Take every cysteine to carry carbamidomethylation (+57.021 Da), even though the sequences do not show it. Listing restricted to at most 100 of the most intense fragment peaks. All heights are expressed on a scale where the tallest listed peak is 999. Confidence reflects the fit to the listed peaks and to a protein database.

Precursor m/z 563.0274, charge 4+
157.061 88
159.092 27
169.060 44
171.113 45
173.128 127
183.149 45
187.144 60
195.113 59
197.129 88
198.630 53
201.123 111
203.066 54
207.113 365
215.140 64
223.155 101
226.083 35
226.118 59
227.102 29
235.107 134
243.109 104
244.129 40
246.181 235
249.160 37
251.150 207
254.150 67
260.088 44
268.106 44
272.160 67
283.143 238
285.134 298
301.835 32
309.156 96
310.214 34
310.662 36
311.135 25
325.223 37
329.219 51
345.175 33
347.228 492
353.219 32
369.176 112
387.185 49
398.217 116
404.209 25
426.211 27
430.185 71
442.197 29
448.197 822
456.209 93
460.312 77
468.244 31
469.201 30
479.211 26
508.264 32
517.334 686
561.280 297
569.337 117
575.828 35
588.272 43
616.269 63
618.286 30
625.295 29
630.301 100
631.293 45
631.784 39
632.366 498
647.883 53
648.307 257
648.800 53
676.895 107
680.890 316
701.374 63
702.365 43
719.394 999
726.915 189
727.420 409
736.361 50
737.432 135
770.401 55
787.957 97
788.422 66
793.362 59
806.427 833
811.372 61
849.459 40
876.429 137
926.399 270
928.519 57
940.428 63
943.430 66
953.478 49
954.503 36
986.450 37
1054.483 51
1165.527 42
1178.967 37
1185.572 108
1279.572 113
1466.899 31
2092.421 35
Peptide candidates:
- YFHLSYDKNQFSSDGLTVK - almost certain, 99%
Modifications: none
Mass error: +0.2 ppm
Share of listed intensity explained: 71%
Bond coverage: 15 of 18
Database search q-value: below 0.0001
Species: Sordaria macrospora
Measured neutral mass: 2248.080 Da
Stretches of unproven order: Y1-F2, N9-Q10, V18-K19
Peaks accounted for:
ion	m/z
internal GL	171.11
internal LS-CO	173.13
internal LT-CO	187.14
internal LT-H2O	197.13
internal LS	201.12
internal SD	203.07
internal FS-CO	207.11
internal LT	215.14
internal HL-CO	223.16
internal FS	235.11
internal NQ	243.11
internal DK	244.13
y2	246.18
internal HL	251.15
internal GLT-H2O	254.15
internal SDG	260.09
internal GLT	272.16
a2	283.14
internal FH	285.13
b2	311.14
y3-H2O	329.22
y3	347.23
internal DGLT	387.19
internal FHL	398.22
b3-H2O	430.19
b3	448.20
y4	460.31
y9-H2O^2	468.24
internal LSYD	479.21
y5	517.33
b4	561.28
b5-H2O	630.30
y6	632.37
b5	648.31
b10^2	648.80
y7-H2O	701.37
y7-NH3	702.37
y7	719.39
y8-H2O	788.42
b6-H2O	793.36
y8	806.43
b6	811.37
b7	926.40
b16-NH3^2	943.43
y9	953.48
b8	1054.48
b10-NH3	1279.57

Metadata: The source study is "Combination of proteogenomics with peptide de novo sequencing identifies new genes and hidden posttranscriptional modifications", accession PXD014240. The sample was prepared from Sordaria macrospora. The sample: strain: R19027 (wild type); genotype: wild type; genome: PRJNA391581; material: mycelium; time: 7 days; medium: BMM liquid medium; method: trypsin digestion, pH 8. The peptides come from proteins digested with trypsin.